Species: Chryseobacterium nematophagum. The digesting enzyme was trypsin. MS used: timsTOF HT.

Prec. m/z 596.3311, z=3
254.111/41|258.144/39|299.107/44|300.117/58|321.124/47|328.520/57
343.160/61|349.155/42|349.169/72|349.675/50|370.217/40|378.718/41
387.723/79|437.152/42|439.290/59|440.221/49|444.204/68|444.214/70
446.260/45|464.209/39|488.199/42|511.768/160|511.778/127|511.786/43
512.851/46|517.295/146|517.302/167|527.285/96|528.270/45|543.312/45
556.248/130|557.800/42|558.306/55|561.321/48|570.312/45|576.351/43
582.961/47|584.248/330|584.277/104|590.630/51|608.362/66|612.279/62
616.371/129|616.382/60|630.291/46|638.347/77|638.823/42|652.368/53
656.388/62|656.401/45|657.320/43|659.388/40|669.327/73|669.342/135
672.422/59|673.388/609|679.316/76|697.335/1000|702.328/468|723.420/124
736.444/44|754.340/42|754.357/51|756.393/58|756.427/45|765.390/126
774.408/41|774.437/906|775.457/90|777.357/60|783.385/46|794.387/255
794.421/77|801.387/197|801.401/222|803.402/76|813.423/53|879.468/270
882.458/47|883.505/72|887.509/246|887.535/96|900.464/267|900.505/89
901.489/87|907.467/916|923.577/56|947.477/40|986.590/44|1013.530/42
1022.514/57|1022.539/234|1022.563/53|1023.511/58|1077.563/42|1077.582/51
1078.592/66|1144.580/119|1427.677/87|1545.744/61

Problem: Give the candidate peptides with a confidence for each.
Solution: SKDIEQ[Deamidated]VVITGVADIAK
Probability: 0.95

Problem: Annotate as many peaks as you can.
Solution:
774.44	y8
673.39	y7
702.33	b6
900.46	b8
887.51	y9
801.40	b7
517.30	y5
616.37	y6
387.72	y8++
343.16	b6-NH3++
558.31	b10++ 13C
882.46	b8-H2O
783.39	b7-H2O
756.43	y8-H2O
446.26	y4
986.59	y10
557.80	b10++
378.72	y8-H2O++
258.14	TGV internal

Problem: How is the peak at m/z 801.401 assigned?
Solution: The ion at m/z 801.401 is b7, corresponding to the first 7 residues (SKDIEQV), charge 1+.